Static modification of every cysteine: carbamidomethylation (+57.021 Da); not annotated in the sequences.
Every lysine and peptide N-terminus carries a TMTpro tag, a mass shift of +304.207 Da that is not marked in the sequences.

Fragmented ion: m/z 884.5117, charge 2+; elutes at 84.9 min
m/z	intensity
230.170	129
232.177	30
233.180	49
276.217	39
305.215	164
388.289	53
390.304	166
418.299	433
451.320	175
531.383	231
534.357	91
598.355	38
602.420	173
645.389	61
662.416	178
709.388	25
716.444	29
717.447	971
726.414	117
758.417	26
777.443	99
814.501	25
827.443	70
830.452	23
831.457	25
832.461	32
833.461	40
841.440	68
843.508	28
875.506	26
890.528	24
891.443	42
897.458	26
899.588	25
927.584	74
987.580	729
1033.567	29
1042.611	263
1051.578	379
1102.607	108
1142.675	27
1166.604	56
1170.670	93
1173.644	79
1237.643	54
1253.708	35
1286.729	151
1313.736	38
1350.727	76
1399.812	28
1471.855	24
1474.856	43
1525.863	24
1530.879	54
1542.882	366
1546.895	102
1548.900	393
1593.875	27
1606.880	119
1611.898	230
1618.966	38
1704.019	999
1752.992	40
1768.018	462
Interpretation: ILADPLDQM[+15.9949]K
Estimated confidence: almost certain, 99%
Formula: C66[13C]14H136N14[15N]4O23S; Explained intensity: 64%; From protein: Reticulon-1 (Rtn1, Q64548); Taxon: Rattus norvegicus; Measured neutral mass: 1767.009 Da; Order not fixed by the main ion series: none
Annotation:
mz,ion
451.32,y_1
598.36,y_2
726.41,y_3
841.44,y_4
1051.58,y_6
1166.60,y_7
1237.64,y_8
1350.73,y_9
418.30,b_1
531.38,b_2
602.42,b_3
717.45,b_4
814.50,b_5
927.58,b_6
1042.61,b_7
1170.67,b_8
534.36,y_2-CH4SO
662.42,y_3-CH4SO
709.39,y_3-NH3
777.44,y_4-CH4SO
890.53,y_5-CH4SO
987.58,y_6-CH4SO
1033.57,y_6-H2O
1102.61,y_7-CH4SO
1173.64,y_8-CH4SO
1286.73,y_9-CH4SO
1253.71,b_9-CH4SO
390.30,a_1
899.59,a_6
1142.68,a_8
875.51,precursor-H2O++
1768.02,precursor
305.22,cleaved tag

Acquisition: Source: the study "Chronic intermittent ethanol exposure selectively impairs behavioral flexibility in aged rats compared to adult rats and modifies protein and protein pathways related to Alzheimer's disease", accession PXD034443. The sample was prepared from Rattus norvegicus. Sample conditions: material: hippocampus; time: young adult (8 weeks old at start); tmt mix: ethanol gavage and water gavage rats; fraction: 6. The enzyme used for digestion was trypsin. The instrument used was Q Exactive HF.